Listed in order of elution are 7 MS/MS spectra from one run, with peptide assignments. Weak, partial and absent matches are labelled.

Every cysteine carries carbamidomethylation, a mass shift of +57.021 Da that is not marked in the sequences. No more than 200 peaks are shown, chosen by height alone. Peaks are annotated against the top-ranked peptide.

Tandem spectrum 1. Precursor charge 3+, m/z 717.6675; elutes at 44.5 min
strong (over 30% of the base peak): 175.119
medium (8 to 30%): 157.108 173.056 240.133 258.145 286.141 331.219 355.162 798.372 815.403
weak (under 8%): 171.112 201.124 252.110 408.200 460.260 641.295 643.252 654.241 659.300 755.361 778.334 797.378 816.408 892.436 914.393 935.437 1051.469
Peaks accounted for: {"175.119": "y(1) +R", "331.219": "y(2) +R", "460.260": "y(3) +E", "815.403": "y(6) +PEE", "408.200": "y(6)²⁺", "173.056": "b(2) +DG", "286.141": "b(3) +L", "157.108": "y(1)-H2O", "797.378": "y(6)-H2O", "798.372": "y(6)-NH3", "935.437": "y(7)-NH3", "355.162": "b(4)-H2O", "258.145": "a(3)", "171.112": "internal GL", "201.124": "internal LS", "252.110": "internal HN", "816.408": "y(6) isotope"}
Likeliest peptide: DGLSADEHNFLHPEEERR, 0.90
Elemental formula: C90H135N29O33
Monoisotopic mass: 2149.9777 Da
Error: +1.4 ppm
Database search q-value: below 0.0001

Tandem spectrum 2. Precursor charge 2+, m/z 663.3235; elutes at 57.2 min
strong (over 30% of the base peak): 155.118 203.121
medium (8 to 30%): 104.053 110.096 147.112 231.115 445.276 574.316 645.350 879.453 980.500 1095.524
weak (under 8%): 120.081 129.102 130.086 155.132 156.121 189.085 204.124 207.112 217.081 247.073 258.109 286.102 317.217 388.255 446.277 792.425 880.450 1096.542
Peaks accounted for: {"147.112": "y(1) +K", "317.217": "y(3) +GI", "388.255": "y(4) +A", "445.276": "y(5) +G", "574.316": "y(6) +E", "645.350": "y(7) +A", "792.425": "y(8) +F", "879.453": "y(9) +S", "980.500": "y(10) +T", "1095.524": "y(11) +D", "231.115": "b(2) +VM", "129.102": "y(1)-H2O", "130.086": "y(1)-NH3", "203.121": "a(2)", "189.085": "internal TS", "217.081": "internal DT", "247.073": "internal MD", "258.109": "internal AEG", "104.053": "imm(M)", "120.081": "imm(F)", "204.124": "a(2) isotope", "446.277": "y(5) isotope", "880.450": "y(9) isotope"}
Likeliest peptide: VMDTSFAEGAGIK, 0.99
Elemental formula: C57H92N14O20S
Monoisotopic mass: 1324.6333 Da
Error: -0.6 ppm
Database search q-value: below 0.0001

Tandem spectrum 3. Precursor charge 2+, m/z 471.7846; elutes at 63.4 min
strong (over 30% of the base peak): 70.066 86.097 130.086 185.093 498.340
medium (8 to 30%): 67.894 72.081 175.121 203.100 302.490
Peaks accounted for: {"175.121": "y(1) +R", "498.340": "y(4) +PLL", "203.100": "b(2) +TT", "185.093": "b(2)-H2O", "70.066": "imm(P)", "86.097": "imm(L/I)"}
Likeliest peptide: TTELPLLR, 0.90
Elemental formula: C42H75N11O13
Monoisotopic mass: 941.5546 Da
Error: +0.1 ppm
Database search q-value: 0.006

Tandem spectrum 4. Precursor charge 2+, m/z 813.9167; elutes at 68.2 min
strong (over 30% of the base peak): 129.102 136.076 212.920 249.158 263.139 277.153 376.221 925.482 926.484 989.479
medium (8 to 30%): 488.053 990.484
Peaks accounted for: {"989.479": "y(10)", "277.153": "b(2) +YL", "376.221": "b(3) +V", "925.482": "y(10)-CH4SO", "249.158": "a(2)", "263.139": "internal VY", "136.076": "imm(Y)", "926.484": "y(10)-CH4SO isotope", "990.484": "y(10) isotope"}
Likeliest peptide: YLVYVPAGAM[Oxidation]NGISR, 0.60; anything else, 0.40

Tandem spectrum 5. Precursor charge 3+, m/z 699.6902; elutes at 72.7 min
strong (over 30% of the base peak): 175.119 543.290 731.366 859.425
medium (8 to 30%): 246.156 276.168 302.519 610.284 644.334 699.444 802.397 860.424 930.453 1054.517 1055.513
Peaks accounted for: {"175.119": "y(1) +R", "246.156": "y(2) +A", "543.290": "y(5) +PAE", "644.334": "y(6) +T", "731.366": "y(7) +S", "802.397": "y(8) +A", "859.425": "y(9) +G", "930.453": "y(10) +A", "1054.517": "b(12)", "610.284": "b(7)-NH3", "860.424": "y(9) isotope", "1055.513": "b(12) isotope"}
Likeliest peptide: LGNDAGVIGAADLAGASTPAEAR, 0.90
Elemental formula: C87H145N27O33
Monoisotopic mass: 2096.0498 Da
Error: -0.5 ppm
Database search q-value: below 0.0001

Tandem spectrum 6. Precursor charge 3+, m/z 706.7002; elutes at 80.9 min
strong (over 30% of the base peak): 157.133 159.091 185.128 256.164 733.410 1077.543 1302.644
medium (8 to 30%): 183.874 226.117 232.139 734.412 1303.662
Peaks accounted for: {"232.139": "y(2) +GR", "733.410": "y(7)", "1077.543": "y(11)", "1302.644": "y(13) +PQ", "185.128": "b(2) +LA", "256.164": "b(3) +A", "157.133": "a(2)", "226.117": "internal PQ", "159.091": "imm(W)", "734.412": "y(7) isotope"}
Likeliest peptide: LAAFWLNPQGGTEPGPLHGR, 0.90
Elemental formula: C97H144N28O26
Monoisotopic mass: 2117.0807 Da
Error: -0.9 ppm
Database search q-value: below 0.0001

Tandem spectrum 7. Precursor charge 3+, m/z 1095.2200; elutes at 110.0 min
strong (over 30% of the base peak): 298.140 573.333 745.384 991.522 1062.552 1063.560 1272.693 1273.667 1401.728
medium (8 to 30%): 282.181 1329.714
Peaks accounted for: {"573.333": "y(5)", "745.384": "y(7) +GD", "991.522": "y(9) +FV", "1062.552": "y(10) +A", "1272.693": "y(12) +PI", "1329.714": "y(13) +G", "282.181": "internal IAP", "298.140": "internal APE", "1063.560": "y(10) isotope"}
Likeliest peptide: FSGGTTGLCIGHIAPEAVDAGPIAFVGDGDLIR, 0.60; anything else, 0.40

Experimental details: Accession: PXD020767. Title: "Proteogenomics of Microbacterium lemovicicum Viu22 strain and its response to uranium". The sample derives from Microbacterium sp. LEw-1055. Proteins separated by SDS-PAGE, bands sliced and digested with trypsin; peptides analysed by nanoLC-MS/MS on a Q Exactive HF with a 180-min gradient. Sample conditions: strain: Viu22. The protease used was trypsin. The peptides were measured on Q Exactive HF.